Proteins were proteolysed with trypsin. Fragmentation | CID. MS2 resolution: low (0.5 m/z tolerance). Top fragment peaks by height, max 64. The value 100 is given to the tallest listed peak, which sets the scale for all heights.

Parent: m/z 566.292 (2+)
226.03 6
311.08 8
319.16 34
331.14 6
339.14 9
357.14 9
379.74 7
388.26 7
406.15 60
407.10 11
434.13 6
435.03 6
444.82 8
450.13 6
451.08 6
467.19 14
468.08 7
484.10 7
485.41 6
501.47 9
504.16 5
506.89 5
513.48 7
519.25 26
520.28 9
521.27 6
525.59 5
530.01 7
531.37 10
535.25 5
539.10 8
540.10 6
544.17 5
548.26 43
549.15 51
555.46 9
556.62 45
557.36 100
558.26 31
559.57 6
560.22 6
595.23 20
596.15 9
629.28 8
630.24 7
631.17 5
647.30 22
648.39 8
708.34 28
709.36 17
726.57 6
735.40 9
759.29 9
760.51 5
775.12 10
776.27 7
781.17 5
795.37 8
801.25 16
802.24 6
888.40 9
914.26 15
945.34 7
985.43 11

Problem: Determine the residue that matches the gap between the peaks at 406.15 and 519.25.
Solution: Between the peaks lies a gap of 113.10, matching leucine or isoleucine (L/I), for which the residue mass is 113.08.

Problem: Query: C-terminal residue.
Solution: Residue: arginine (R).

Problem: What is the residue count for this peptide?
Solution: The peptide has 10 residues.

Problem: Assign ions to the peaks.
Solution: y3 +GSR (319.16); y4 +S (406.15); y5 +L (519.25); y6 +Q (647.30); y8 +LQ (888.40); y8++ (444.82); b3 +ENL (357.14); y6-H2O (629.28); y9-NH3 (985.43); b2-H2O (226.03); b3-H2O (339.14); b4-H2O (467.19); b5-H2O (595.23); b6-H2O (708.34); b7-H2O (795.37); precursor-H2O++ (557.36); y4 isotope (407.10); y5 isotope (520.28); b5-H2O isotope (596.15); y6 isotope (648.39)

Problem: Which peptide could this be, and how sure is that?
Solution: ENLQQLSGSR (0.99)

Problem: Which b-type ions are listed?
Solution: b3.

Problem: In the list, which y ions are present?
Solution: y3, y4, y5, y6 and y8.

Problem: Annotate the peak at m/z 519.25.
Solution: What appears at m/z 519.25 is y5, namely the last 5 residues (LSGSR), charge 1+.